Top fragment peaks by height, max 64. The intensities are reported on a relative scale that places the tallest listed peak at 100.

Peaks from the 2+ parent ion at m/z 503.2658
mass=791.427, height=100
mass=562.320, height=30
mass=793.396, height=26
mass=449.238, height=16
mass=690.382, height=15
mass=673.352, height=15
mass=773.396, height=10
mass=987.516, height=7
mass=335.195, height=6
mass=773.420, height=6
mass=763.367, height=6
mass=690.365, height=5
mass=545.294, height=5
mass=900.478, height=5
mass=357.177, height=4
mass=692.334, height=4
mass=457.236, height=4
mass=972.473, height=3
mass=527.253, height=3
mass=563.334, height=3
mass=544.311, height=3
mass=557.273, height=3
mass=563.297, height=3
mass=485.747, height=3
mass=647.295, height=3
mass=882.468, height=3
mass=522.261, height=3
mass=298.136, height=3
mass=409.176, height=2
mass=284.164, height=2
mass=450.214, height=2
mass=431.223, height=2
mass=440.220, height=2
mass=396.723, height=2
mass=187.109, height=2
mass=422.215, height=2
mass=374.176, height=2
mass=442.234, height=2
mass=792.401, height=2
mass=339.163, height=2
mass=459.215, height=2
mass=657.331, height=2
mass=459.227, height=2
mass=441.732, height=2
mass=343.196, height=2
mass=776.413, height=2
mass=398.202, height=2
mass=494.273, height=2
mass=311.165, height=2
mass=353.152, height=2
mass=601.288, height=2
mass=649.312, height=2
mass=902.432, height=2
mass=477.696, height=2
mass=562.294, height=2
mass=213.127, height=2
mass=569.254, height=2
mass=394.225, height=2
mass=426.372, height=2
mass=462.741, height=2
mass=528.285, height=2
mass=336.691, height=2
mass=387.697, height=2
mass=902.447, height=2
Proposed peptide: N(+0.98)VTQINTSK
Confidence in the match: confident, 98%
Modifications: deamidation on N1
Formula: C41H72N12O17
Matched intensity: 55%
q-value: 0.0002
Measured neutral mass: 1004.517 Da
Labelled peaks:
mass=791.427, height=100 (y7)
mass=562.320, height=30 (y5)
mass=793.396, height=26 (?)
mass=449.238, height=16 (y4)
mass=690.382, height=15 (y6)
mass=673.352, height=15 (y6-NH3)
mass=773.396, height=10 (?)
mass=987.516, height=7 (?)
mass=335.195, height=6 (y3)
mass=773.420, height=6 (y7-H2O)
mass=763.367, height=6 (?)
mass=690.365, height=5 (?)
mass=545.294, height=5 (y5-NH3)
mass=900.478, height=5 (?)
mass=357.177, height=4 (?)
mass=692.334, height=4 (?)
mass=457.236, height=4 (?)
mass=972.473, height=3 (?)
mass=527.253, height=3 (?)
mass=563.334, height=3 (?)
mass=544.311, height=3 (y5-H2O)
mass=557.273, height=3 (?)
mass=563.297, height=3 (?)
mass=485.747, height=3 (?)
mass=647.295, height=3 (?)
mass=882.468, height=3 (?)
mass=522.261, height=3 (?)
mass=298.136, height=3 (?)
mass=409.176, height=2 (?)
mass=284.164, height=2 (?)
mass=450.214, height=2 (?)
mass=431.223, height=2 (y4-H2O)
mass=440.220, height=2 (?)
mass=396.723, height=2 (?)
mass=187.109, height=2 (a2)
mass=422.215, height=2 (?)
mass=374.176, height=2 (?)
mass=442.234, height=2 (?)
mass=792.401, height=2 (?)
mass=339.163, height=2 (?)
mass=459.215, height=2 (?)
mass=657.331, height=2 (?)
mass=459.227, height=2 (?)
mass=441.732, height=2 (?)
mass=343.196, height=2 (?)
mass=776.413, height=2 (?)
mass=398.202, height=2 (?)
mass=494.273, height=2 (?)
mass=311.165, height=2 (?)
mass=353.152, height=2 (?)
mass=601.288, height=2 (?)
mass=649.312, height=2 (?)
mass=902.432, height=2 (?)
mass=477.696, height=2 (?)
mass=562.294, height=2 (?)
mass=213.127, height=2 (?)
mass=569.254, height=2 (?)
mass=394.225, height=2 (?)
mass=426.372, height=2 (?)
mass=462.741, height=2 (?)
mass=528.285, height=2 (?)
mass=336.691, height=2 (y6-H2O^2)
mass=387.697, height=2 (?)
mass=902.447, height=2 (?)

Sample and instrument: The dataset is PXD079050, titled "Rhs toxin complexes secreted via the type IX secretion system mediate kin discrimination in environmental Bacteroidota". Species: Chryseobacterium nematophagum. Digest: trypsin. The mass spectrometer was timsTOF HT.